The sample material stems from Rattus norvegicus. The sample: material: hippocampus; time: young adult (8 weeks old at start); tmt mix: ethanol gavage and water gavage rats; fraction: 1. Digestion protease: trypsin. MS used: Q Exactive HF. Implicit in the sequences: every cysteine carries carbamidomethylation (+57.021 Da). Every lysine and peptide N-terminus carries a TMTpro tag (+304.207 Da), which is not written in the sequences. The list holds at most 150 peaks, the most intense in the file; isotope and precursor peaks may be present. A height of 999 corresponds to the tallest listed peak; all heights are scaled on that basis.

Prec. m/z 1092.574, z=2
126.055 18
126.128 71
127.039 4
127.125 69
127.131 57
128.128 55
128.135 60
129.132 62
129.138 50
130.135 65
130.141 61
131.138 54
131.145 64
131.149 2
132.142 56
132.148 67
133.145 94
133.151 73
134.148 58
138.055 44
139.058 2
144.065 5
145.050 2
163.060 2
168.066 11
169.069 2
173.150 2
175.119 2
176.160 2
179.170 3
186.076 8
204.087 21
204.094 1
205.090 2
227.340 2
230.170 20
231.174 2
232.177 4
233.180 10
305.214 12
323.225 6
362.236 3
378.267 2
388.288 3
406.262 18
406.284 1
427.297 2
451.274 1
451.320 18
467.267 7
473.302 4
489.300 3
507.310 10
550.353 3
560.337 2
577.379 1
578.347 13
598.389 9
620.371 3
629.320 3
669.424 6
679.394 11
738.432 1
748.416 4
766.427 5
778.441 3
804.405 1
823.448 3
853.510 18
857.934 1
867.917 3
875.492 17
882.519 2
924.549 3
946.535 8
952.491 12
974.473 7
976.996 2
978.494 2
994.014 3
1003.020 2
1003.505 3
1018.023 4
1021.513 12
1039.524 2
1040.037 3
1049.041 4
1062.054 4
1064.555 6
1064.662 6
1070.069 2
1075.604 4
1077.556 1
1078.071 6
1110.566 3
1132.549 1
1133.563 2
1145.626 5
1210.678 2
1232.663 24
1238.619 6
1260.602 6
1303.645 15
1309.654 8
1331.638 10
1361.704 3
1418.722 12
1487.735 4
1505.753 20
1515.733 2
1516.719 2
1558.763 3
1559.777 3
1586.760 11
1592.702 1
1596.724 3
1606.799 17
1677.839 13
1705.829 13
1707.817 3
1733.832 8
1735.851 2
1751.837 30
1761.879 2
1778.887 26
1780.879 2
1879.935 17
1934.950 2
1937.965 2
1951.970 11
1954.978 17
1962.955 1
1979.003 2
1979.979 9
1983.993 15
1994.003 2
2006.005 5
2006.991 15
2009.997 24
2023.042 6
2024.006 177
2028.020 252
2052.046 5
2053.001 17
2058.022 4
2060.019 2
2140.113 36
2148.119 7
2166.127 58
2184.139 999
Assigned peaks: none made
Assignment: not identified
Neutral mass: 2183.133 Da